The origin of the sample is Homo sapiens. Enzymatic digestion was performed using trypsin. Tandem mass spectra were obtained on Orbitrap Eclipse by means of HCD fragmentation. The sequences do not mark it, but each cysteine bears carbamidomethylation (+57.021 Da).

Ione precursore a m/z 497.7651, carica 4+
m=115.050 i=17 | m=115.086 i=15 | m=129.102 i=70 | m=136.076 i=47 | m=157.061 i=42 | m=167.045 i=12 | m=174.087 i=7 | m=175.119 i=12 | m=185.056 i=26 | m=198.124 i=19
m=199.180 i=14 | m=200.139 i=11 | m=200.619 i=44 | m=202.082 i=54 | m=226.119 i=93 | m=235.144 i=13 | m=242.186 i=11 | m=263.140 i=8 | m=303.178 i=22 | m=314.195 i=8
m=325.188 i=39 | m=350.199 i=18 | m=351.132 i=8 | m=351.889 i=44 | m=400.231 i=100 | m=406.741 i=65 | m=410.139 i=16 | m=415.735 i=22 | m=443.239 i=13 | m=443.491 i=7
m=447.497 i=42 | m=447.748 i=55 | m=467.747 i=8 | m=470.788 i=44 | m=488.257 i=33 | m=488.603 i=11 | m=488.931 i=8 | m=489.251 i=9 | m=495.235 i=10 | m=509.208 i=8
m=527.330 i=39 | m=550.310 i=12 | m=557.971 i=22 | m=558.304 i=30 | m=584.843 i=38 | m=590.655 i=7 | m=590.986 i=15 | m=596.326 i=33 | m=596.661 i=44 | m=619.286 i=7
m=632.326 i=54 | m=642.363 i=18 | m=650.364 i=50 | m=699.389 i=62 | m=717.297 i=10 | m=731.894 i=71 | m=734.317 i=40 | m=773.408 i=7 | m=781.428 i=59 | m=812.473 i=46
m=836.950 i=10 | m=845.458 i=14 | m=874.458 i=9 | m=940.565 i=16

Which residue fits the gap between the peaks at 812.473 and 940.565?
The gap amounts to 128.092; the matching residue is lysine (K) at residue mass 128.095.

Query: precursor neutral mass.
1987.031 Da, which is the difference m/z − 1.00728 multiplied by 4.

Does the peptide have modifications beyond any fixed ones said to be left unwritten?
None to report.

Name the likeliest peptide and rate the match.
SNPQVYMDIKIGNKPAGR 0.99

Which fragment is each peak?
175.119 (y1), 303.178 (y3), 400.231 (y4), 200.619 (y4 2+), 642.363 (y6), 699.389 (y7), 350.199 (y7 2+), 812.473 (y8), 406.741 (y8 2+), 940.565 (y9), 470.788 (y9 2+), 314.195 (y9 3+), 527.330 (y10 2+), 351.889 (y10 3+), 584.843 (y11 2+), 650.364 (y12 2+), 731.894 (y13 2+), 781.428 (y14 2+), 845.458 (y15 2+), 596.326 (y16 3+), 447.497 (y16 4+), 202.082 (b2), 836.950 (y15-NH3 2+), 185.056 (b2-NH3), 174.087 (a2), 198.124 (int PQ-CO), 226.119 (int PQ), 235.144 (int VY-CO), 242.186 (int IK), 263.140 (int VY), 325.188 (int PQV), 410.139 (int YMD), 488.257 (int MDIK), 509.208 (int VYMD), 734.317 (int PQVYMD), 136.076 (immonium Y), 447.748 (y16 4+ 13C), 596.661 (y16 3+ 13C)